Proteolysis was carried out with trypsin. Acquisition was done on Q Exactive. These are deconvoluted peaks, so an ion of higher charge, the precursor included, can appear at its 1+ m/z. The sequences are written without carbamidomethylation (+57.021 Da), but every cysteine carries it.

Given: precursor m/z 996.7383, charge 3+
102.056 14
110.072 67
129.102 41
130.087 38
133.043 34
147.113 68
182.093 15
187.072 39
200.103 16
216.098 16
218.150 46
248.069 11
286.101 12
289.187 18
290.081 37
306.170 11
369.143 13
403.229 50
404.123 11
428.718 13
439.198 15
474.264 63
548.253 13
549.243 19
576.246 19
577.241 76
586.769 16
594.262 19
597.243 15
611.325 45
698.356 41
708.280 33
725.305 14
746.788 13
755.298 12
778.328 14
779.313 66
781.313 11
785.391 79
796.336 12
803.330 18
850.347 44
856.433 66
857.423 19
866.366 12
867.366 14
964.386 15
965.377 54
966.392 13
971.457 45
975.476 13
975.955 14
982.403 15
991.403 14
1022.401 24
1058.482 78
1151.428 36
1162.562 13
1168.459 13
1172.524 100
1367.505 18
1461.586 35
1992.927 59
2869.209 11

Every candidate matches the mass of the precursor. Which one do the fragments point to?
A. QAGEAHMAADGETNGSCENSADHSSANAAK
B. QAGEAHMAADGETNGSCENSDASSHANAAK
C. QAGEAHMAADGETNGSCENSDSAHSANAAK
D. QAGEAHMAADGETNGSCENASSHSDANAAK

Option B, QAGEAHMAADGETNGSCENSDASSHANAAK.

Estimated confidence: 99%
Marked peaks:
  102.056 Imm-E
  110.072 Imm-H
  129.102 y1-H2O
  130.087 y1-NH3
  133.043 Imm-C(cam)
  147.113 y1
  182.093 b2-H2O
  187.072 int GE
  200.103 b2
  216.098 int TN
  218.150 y2
  248.069 int SC
  289.187 y3
  290.081 int CE
  306.170 y6 2+
  369.143 b4-NH3
  403.229 y4
  404.123 int CEN
  428.718 y9 2+
  439.198 b5-H2O
  474.264 y5
  576.246 b6-H2O
  577.241 b6-NH3
  586.769 y12 2+
  594.262 b6
  611.325 y6
  698.356 y7
  708.280 b7-NH3
  725.305 b7
  755.298 b16-H2O 2+
  778.328 b8-H2O
  779.313 b8-NH3
  785.391 y8
  796.336 b8
  803.330 y16 2+
  850.347 b9-NH3
  856.433 y9
  867.366 b9
  964.386 b10-H2O
  965.377 b10-NH3
  966.392 y19-H2O 2+
  971.457 y10
  982.403 b10
  1022.401 b11-NH3
  1058.482 y11
  1151.428 b12-NH3
  1168.459 b12
  1172.524 y12
  1461.586 y14